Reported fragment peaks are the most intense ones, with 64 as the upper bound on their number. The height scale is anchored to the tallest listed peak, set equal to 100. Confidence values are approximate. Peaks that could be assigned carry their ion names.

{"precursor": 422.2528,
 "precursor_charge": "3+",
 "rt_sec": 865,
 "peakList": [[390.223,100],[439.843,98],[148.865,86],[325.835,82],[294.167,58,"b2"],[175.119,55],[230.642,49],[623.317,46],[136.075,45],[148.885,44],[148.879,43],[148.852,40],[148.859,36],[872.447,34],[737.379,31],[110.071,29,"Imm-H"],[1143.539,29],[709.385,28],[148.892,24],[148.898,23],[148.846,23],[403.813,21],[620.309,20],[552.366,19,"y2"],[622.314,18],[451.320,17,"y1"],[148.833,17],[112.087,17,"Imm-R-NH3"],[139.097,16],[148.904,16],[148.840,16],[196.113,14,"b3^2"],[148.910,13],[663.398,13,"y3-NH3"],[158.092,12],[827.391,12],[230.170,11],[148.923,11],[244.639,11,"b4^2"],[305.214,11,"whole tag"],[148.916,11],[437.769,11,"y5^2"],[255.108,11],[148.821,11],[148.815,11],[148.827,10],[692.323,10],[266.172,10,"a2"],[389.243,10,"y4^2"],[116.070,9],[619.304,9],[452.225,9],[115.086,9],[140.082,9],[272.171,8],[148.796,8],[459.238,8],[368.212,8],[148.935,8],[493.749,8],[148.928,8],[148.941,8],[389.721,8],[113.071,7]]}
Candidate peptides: {"RHPPPQTK(+304.21)": "75%", "something else": "25%"}
Neutral mass: 1263.737 Da

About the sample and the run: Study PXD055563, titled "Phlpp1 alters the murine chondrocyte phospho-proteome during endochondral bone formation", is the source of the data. The analysed material came from Mus musculus. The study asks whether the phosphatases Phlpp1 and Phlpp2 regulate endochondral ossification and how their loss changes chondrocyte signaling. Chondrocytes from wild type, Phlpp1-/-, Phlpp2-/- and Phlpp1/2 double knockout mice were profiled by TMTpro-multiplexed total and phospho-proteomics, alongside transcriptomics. Recorded for this sample: material: chondrocytes; extract: total protein (unenriched); fraction: 07. Protease: trypsin. Instrument = Orbitrap Fusion Lumos.